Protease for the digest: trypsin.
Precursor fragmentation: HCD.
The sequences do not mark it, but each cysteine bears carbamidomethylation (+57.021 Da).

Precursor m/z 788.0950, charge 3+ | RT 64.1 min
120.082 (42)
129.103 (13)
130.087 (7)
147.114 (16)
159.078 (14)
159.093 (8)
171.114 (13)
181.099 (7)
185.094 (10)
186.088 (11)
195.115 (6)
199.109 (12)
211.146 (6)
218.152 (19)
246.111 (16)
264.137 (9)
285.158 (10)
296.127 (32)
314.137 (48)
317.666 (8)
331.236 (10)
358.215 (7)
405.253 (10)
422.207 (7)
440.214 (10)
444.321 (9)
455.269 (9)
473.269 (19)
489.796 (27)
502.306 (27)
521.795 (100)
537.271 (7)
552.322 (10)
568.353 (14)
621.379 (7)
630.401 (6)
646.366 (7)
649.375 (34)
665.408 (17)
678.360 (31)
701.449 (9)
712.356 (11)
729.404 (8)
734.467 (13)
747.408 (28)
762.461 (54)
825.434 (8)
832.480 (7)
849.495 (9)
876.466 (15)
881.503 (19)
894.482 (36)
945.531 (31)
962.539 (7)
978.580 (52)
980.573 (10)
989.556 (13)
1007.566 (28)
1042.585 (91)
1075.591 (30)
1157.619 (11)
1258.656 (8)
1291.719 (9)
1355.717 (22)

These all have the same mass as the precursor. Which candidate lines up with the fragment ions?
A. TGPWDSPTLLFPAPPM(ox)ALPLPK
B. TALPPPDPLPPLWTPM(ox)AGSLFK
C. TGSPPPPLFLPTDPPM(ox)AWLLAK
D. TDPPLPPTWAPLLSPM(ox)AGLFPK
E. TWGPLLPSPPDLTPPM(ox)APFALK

Choose C, TGSPPPPLFLPTDPPM(ox)AWLLAK.

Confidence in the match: 99%
Annotation:
521.795 y9^2
1042.585 y9
978.580 y9-CH4SO
314.137 PTD internal
120.082 imm(F)
894.482 b9
649.375 PPPPLF internal
296.127 PTD-H2O internal
945.531 y8
678.360 y12^2
1007.566 b10
747.408 b8
489.796 y9-CH4SO^2
502.306 PPPPL internal
1355.717 y12
473.269 y8^2
218.152 y2
665.408 PPPLFL internal
246.111 b3
147.114 y1
876.466 b9-H2O
568.353 PPLFL internal
159.078 b2
989.556 b10-H2O
129.103 y1-H2O
171.114 PT-CO internal
199.109 PT internal
1157.619 y10
712.356 PPM(ox)AWL internal
185.094 SP internal
405.253 PPPL internal
552.322 PPPLF internal
331.236 y3
440.214 b5
1291.719 y12-CH4SO
444.321 y4
455.269 PPLF internal
159.093 imm(W)
1258.656 y11
729.404 b8-H2O
130.087 y1-NH3
181.099 PT-H2O internal
358.215 PLF internal
537.271 b6
422.207 b5-H2O
195.115 PP internal
630.401 y5
211.146 PL internal